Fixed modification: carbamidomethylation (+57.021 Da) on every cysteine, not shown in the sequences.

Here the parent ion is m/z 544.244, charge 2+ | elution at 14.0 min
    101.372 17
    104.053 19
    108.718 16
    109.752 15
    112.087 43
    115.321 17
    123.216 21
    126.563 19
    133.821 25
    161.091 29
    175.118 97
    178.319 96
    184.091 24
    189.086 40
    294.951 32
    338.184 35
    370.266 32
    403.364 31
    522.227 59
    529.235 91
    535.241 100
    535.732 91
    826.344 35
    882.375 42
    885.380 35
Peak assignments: no assignments
Candidate peptides: no reliable match
Measured neutral mass: 1086.473 Da

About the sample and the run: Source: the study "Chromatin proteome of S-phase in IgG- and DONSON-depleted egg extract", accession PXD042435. The sample was taken from Xenopus laevis. Sample details: material: egg extract replicating chromatin; fraction: band 06. Digestion of the proteins employed trypsin. The mass spectrometer used for acquisition was Orbitrap Fusion Lumos.